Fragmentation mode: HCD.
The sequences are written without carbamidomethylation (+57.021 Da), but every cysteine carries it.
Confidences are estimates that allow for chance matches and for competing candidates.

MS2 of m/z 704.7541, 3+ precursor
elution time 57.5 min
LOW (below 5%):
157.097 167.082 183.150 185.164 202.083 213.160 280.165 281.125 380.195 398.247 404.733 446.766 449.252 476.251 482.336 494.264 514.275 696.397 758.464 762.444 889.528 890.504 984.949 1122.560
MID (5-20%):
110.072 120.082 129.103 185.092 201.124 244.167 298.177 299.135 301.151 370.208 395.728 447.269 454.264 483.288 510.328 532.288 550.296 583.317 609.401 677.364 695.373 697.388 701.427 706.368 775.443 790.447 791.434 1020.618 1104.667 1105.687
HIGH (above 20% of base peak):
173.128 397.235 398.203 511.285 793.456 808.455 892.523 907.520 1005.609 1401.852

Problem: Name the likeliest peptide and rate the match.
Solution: SLPSNVLPSLVLVPLHTTPK (99%)

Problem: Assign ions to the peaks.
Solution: immonium H 110.072 | y(1)-H2O 129.103 | PS-CO internal 157.097 | PS-H2O internal 167.082 | a(2) 173.128 | PS internal 185.092 | VL-CO internal 185.164 | b(2) 201.124 | SN internal 202.083 | VL internal 213.160 | y(2) 244.167 | b(3)-H2O 280.165 | PSN-H2O internal 281.125 | b(3) 298.177 | PSN internal 299.135 | SNV internal 301.151 | y(7)++ 397.235 | PSNV internal 398.203 | y(8)++ 446.766 | VPLH internal 447.269 | PLHT internal 449.252 | PSLVL internal 510.328 | PSNVL internal 511.285 | PLHTT internal 550.296 | y(5) 583.317 | PSLVLV internal 609.401 | y(6) 696.397 | y(13)++ 701.427 | y(7)-H2O 775.443 | b(8)-H2O 790.447 | b(8)-NH3 791.434 | y(7) 793.456 | b(8) 808.455 | y(8) 892.523 | y(9) 1005.609 | y(10) 1104.667 | y(13) 1401.852